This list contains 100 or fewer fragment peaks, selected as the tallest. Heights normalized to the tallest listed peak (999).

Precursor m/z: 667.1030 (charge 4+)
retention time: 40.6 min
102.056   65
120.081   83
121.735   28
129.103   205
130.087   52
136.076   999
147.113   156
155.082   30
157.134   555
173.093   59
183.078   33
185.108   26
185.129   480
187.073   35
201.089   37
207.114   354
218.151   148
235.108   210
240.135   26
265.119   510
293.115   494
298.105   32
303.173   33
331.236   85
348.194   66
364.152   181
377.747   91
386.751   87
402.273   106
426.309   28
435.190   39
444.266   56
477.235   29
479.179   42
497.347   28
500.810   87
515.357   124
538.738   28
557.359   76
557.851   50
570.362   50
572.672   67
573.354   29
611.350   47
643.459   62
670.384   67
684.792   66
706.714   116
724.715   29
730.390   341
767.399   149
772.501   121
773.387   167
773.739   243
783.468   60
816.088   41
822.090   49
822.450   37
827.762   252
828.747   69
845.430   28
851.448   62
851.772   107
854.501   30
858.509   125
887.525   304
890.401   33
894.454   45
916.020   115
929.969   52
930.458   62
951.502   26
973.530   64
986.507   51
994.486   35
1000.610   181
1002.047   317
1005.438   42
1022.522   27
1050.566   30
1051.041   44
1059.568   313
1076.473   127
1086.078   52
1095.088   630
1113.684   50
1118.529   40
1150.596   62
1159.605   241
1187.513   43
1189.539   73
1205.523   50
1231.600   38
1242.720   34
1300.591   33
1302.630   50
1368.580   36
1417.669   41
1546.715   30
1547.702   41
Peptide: IAYEADGDDGRLFEILDEKLAIAK
Probability: 0.99
Competing matches: none close
Mods: none
Elemental formula: C119H189N29O40
Mass error: +6.8 ppm
Matched intensity: 78%
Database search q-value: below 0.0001
Protein match: Anaerobic Ribonucleoside-triphosphate reductase (nrdD, Q6M0P2)
Location: 484-507
Species: Methanococcus maripaludis
Assignments: Y immonium (136.076), y_20 2+ (1095.088), a_2 (157.134), YE-CO internal (265.119), YE internal (293.115), b_2 (185.129), AY-CO internal (207.114), y_20 3+ (730.390), y_18 2+ (1002.047), y_19 2+ (1059.568), y_8 (887.525), y_22 3+ (827.762), y_21 2+ (1159.605), AY internal (235.108), y_1-H2O (129.103), AYE internal (364.152), y_9 (1000.610), y_1 (147.113), y_2 (218.151), y_15 2+ (858.509), y_5 (515.357), y_7 (772.501), y_19 3+ (706.714), y_16 2+ (916.020), y_4 (402.273), y_7-H2O 2+ (377.747), y_9 2+ (500.810), y_7 2+ (386.751), y_3 (331.236), F immonium (120.081), y_10 2+ (557.359), y_15 3+ (572.672), b_3 (348.194), E immonium (102.056), y_17 2+ (973.530), y_21-H2O 2+ (1150.596), y_6 (643.459), y_23 3+ (851.448), EA-CO internal (173.093), y_8 2+ (444.266), y_1-NH3 (130.087), y_20-H2O 2+ (1086.078), y_10 (1113.684), y_19-NH3 2+ (1051.041), YEAD internal (479.179), AYEA internal (435.190), EA internal (201.089), AD internal (187.073), y_11 (1242.720), EA-H2O internal (183.078), y_19-H2O 2+ (1050.566), b_4 (477.235), KLAI internal (426.309)

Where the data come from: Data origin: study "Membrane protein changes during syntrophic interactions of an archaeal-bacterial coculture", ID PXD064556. Species in the dataset: Nitratidesulfovibrio vulgaris str. Hildenborough and Methanococcus maripaludis S2. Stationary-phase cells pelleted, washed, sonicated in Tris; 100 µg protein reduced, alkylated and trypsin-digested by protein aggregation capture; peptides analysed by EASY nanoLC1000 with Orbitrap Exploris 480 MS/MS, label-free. Digestion was done with trypsin. Spectra were acquired by HCD fragmentation; the instrument was Orbitrap Exploris 480.